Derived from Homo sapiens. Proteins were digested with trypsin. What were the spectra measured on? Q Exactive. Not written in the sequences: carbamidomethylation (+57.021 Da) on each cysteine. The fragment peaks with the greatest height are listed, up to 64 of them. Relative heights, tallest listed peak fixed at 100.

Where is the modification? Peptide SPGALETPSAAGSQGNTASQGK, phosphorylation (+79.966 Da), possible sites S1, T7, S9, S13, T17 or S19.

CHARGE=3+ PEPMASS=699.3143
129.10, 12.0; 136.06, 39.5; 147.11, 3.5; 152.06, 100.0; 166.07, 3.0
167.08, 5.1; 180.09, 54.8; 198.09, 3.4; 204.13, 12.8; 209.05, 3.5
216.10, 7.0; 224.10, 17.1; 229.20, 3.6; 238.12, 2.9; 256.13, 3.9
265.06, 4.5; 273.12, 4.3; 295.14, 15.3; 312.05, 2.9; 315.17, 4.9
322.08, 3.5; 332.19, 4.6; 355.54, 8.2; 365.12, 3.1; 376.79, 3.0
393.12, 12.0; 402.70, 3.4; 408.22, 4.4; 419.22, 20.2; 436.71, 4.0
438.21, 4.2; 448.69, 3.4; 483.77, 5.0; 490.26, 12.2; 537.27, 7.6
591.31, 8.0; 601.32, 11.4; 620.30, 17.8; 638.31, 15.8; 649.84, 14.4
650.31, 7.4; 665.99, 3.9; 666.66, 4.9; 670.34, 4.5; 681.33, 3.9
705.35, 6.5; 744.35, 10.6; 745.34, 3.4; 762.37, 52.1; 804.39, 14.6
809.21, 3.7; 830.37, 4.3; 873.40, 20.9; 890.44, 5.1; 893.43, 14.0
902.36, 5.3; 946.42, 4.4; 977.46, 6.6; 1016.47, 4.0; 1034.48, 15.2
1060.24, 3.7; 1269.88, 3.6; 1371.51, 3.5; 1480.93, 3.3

Modification site S1, peptide S(ph)PGALETPSAAGSQGNTASQGK. It is S1, and not T7, that fits b(2) at 265.06, b(3) at 322.08 and b(4) at 393.12. There is a fit between b(2) at 265.06, b(3) at 322.08 and b(4) at 393.12 and S1, and none between b(2) at 265.06, b(3) at 322.08 and b(4) at 393.12 and S9. Judged by b(4) at 393.12, y(10) at 977.46 and y(11) at 1034.48, the fit is to S1 and not to S13.

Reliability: high, 99%
Annotated peaks: y(1)-H2O = 129.10, y(1) = 147.11, b(2)-H3PO4 = 167.08, int(SQ-H2O) = 198.09, y(2) = 204.13, int(SQ) = 216.10, b(3)-H3PO4 = 224.10, int(PSA-H2O) = 238.12, int(PSA) = 256.13, b(2) = 265.06, int(GSQ) = 273.12, b(4)-H3PO4 = 295.14, y(3)-NH3 = 315.17, b(3) = 322.08, y(3) = 332.19, b(4) = 393.12, b(5)-H3PO4 = 408.22, y(4) = 419.22, y(9)-H2O++ = 436.71, y(5) = 490.26, b(6)-H3PO4 = 537.27, y(6) = 591.31, b(7)-H3PO4 = 638.31, parent-H3PO4+++ = 666.66, y(7) = 705.35, y(8)-H2O = 744.35, y(8)-NH3 = 745.34, y(8) = 762.37, y(9)-NH3 = 873.40, y(9) = 890.44, b(10)-H3PO4 = 893.43, b(9)-H2O = 902.36, y(10) = 977.46, y(11)-H2O = 1016.47, y(11) = 1034.48